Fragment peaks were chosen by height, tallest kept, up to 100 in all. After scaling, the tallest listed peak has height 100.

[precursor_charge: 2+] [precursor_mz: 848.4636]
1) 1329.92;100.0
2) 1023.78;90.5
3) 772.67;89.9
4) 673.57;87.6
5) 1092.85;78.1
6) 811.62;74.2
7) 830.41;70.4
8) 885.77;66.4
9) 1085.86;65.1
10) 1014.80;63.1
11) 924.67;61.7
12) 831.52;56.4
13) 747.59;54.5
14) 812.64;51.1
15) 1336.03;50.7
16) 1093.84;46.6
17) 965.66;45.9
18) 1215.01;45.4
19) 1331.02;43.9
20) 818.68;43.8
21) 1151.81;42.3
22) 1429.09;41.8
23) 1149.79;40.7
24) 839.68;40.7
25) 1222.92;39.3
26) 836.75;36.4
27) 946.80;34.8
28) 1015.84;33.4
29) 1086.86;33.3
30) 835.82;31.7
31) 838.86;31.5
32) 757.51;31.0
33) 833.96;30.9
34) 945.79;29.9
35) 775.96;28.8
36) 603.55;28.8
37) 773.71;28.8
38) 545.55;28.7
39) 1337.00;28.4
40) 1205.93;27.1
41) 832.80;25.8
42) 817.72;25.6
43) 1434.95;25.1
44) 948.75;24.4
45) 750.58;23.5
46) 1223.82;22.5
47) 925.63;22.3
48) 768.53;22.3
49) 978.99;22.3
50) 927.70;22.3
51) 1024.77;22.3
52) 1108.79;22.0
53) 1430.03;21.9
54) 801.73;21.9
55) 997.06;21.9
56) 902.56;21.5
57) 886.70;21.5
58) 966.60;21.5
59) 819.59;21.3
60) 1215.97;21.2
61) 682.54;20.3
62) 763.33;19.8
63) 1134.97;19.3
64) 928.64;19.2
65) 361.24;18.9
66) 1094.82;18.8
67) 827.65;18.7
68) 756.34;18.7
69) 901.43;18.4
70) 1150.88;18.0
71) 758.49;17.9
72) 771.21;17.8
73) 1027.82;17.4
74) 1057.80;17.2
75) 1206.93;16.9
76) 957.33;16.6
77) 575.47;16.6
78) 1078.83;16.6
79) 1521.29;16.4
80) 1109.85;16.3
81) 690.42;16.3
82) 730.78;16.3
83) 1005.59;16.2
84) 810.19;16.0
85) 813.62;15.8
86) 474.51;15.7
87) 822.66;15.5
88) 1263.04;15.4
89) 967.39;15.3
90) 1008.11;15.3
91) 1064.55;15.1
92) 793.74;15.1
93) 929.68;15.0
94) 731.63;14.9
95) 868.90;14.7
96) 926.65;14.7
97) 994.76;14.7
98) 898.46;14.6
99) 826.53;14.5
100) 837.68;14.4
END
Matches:
1. GPIVDEAELVQALVDK: 99%
Theoretical neutral mass: 1694.9091 Da
Precursor error: +2.1 ppm
Explained intensity: 44%
Bonds covered: 12 of 15
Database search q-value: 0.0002
Measured neutral mass: 1694.913 Da
Identified fragments:
mz,ion
474.51,y4
545.55,y5 +A
673.57,y6 +Q
772.67,y7 +V
885.77,y8 +L
1014.80,y9 +E
1085.86,y10 +A
1215.01,y11 +E
1329.92,y12 +D
1429.09,y13 +V
682.54,b7
811.62,b8 +E
924.67,b9 +L
1023.78,b10 +V
1151.81,b11 +Q
1222.92,b12 +A
1336.03,b13 +L
1434.95,b14 +V
839.68,precursor-H2O(2+)
773.71,y7 M+1
886.70,y8 M+1
925.63,b9 M+1
1015.84,y9 M+1
1024.77,b10 M+1
1086.86,y10 M+1
1215.97,y11 M+1
1223.82,b12 M+1
1331.02,y12 M+1
1337.00,b13 M+1
1430.03,y13 M+1

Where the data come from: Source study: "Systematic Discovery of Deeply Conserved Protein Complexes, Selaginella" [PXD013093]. The sample analysed here came from Selaginella moellendorffii. Conditions of this sample: run type: fraction series; material: green tissue; extract: native protein extract, size exclusion chromatography; fraction: SEC fraction 05. The digestion used trypsin. Instrument: Orbitrap Fusion Lumos. Fragment tolerance: 0.5 m/z.